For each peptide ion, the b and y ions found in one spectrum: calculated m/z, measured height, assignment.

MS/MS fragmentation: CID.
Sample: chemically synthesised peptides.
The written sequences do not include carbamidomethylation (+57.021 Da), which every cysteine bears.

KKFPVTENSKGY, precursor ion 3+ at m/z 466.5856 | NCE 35
129.102	1	b2 2+
182.081	12	y1
184.102	1	y3 2+
227.618	1	y4 2+
239.103	16	y2
251.163	2	b4 2+
257.197	3	b2
284.640	11	y5 2+
300.697	33	b5 2+
349.161	7	y6 2+
351.221	10	b6 2+
367.198	11	y3
399.685	94	y7 2+
404.266	7	b3
415.742	22	b7 2+
449.219	29	y8 2+
454.230	26	y4
472.764	6	b8 2+
497.746	10	y9 2+
501.318	4	b4
516.280	4	b9 2+
568.273	100	y5
571.280	18	y10 2+
580.327	18	b10 2+
600.387	43	b5
608.838	18	b11 2+
635.327	40	y11 2+
697.315	47	y6
701.434	6	b6
798.363	57	y7
830.477	2	b7
897.431	1	y8
944.520	1	b8
994.484	1	y9
1031.552	1	b9
1141.552	1	y10

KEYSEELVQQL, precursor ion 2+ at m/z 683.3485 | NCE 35
258.145	2	b2
260.160	18	y2
319.145	1	b5 2+
383.666	1	b6 2+
388.219	27	y3
421.208	4	b3
440.208	2	b7 2+
487.287	14	y4
489.743	8	b8 2+
508.240	3	b4
553.772	14	b9 2+
600.372	15	y5
617.801	59	b10 2+
637.283	15	b5
729.414	9	y6
766.325	16	b6
858.457	2	y7
879.409	30	b7
945.489	3	y8
978.478	100	b8
1106.536	42	b9
1108.552	3	y9
1234.595	1	b10

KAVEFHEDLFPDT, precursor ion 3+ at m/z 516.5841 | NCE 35
150.108	1	b3 2+
200.139	1	b2
235.092	1	y2
288.163	1	b5 2+
299.208	1	b3
332.145	12	y3
356.692	2	b6 2+
421.214	2	b7 2+
428.250	3	b4
478.727	2	b8 2+
479.214	2	y4
487.217	1	y8 2+
535.269	9	b9 2+
560.751	1	y9 2+
575.319	1	b5
592.298	1	y5
608.803	100	b10 2+
625.272	1	y10 2+
657.330	5	b11 2+
707.325	1	y6
710.325	1	y12 2+
712.378	1	b6
714.843	25	b12 2+
836.367	1	y7
841.420	1	b7
956.447	1	b8
1069.531	1	b9
1216.600	1	b10

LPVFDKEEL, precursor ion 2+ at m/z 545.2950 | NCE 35
211.144	8	b2
261.145	1	y2
310.213	6	b3
317.158	1	y5 2+
350.705	1	b6 2+
390.187	1	y3
415.226	1	b7 2+
440.227	5	y7 2+
457.281	4	b4
479.748	23	b8 2+
488.753	100	y8 2+
518.282	4	y4
572.308	4	b5
633.309	10	y5
700.403	3	b6
780.377	28	y6
829.445	3	b7
879.446	22	y7
958.488	7	b8
976.499	7	y8

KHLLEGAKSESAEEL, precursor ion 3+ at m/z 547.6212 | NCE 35
190.126	1	b3 2+
261.145	4	y2
266.161	1	b2
311.190	1	b5 2+
339.700	1	b6 2+
375.219	1	b7 2+
379.245	1	b3
390.187	1	y3
439.266	1	b8 2+
461.224	11	y4
482.235	2	y9 2+
482.782	2	b9 2+
492.329	2	b4
510.746	1	y10 2+
547.304	1	b10 2+
575.267	1	y11 2+
590.820	3	b11 2+
621.372	1	b5
626.338	9	b12 2+
631.809	1	y12 2+
677.299	1	y6
678.393	1	b6
688.351	1	y13 2+
690.859	44	b13 2+
749.430	1	b7
755.381	100	b14 2+
764.331	2	y7
877.525	1	b8
892.426	1	y8
963.463	1	y9
964.557	1	b9
1020.484	1	y10
1093.600	1	b10
1149.527	1	y11
1180.632	1	b11

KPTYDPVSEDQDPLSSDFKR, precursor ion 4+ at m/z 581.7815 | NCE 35
175.119	1	y1
189.108	1	y4 3+
218.119	1	y5 3+
226.155	1	b2
283.158	1	y4 2+
284.824	1	y7 3+
303.150	1	b5 2+
303.214	1	y2
317.175	1	y8 3+
326.674	1	y5 2+
327.203	1	b3
351.676	7	b6 2+
355.517	1	y9 3+
370.190	1	y6 2+
398.203	1	y10 3+
401.211	14	b7 2+
436.546	1	y11 3+
444.727	5	b8 2+
450.282	1	y3
475.259	4	y8 2+
479.560	2	y12 3+
490.266	1	b4
508.571	46	y13 3+
509.248	46	b9 2+
532.772	3	y9 2+
541.593	1	y14 3+
565.309	1	y4
566.761	5	b10 2+
573.944	2	y15 3+
596.801	4	y10 2+
605.293	7	b5
612.287	1	y16 3+
630.791	2	b11 2+
652.341	1	y5
654.315	15	y11 2+
666.641	1	y17 3+
688.304	1	b12 2+
702.346	16	b6
717.336	1	b19 3+
718.836	12	y12 2+
732.675	1	y19 3+
739.373	1	y6
762.352	100	y13 2+
793.373	1	b14 2+
801.414	11	b7
811.886	1	y14 2+
852.457	1	y7
880.405	1	b16 2+
888.446	1	b8
949.510	1	y8
999.458	1	y17 2+
1011.452	1	b18 2+
1017.489	1	b9
1064.537	1	y9
1098.508	1	y19 2+
1132.516	1	b10

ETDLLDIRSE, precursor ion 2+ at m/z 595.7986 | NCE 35
231.098	2	b2
235.092	9	y2
310.156	1	y5 2+
346.124	3	b3
366.698	1	y6 2+
391.194	48	y3
423.240	2	y7 2+
459.209	9	b4
478.756	2	b8 2+
480.753	3	y8 2+
504.278	37	y4
522.272	19	b9 2+
531.277	3	y9 2+
572.293	24	b5
619.305	100	y5
687.320	8	b6
732.389	45	y6
800.404	11	b7
845.473	5	y7
956.505	9	b8
960.500	7	y8
1043.537	6	b9
1061.547	1	y9